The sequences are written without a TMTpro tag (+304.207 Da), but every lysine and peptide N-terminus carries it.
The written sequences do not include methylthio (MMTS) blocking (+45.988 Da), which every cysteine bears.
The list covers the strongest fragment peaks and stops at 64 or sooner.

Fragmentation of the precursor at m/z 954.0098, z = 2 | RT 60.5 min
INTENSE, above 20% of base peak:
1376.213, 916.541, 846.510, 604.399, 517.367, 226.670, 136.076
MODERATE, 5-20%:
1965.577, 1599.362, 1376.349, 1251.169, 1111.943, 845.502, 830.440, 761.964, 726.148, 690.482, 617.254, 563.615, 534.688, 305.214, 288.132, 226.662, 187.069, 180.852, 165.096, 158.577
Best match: LVSPGSANETSSILVE (confidence 75%)
Labelled peaks: 604.40 is b3 | 517.37 is b2 | 916.54 is b7 | 845.50 is b6 | 305.21 is intact tag

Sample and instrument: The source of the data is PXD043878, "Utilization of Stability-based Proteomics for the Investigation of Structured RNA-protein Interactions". Species of origin: Homo sapiens. Experimental condition: strain: LNCaP; material: nuclear lysate. The digest was prepared with trypsin. Note that the data were acquired on Orbitrap Exploris 480 with HCD fragmentation.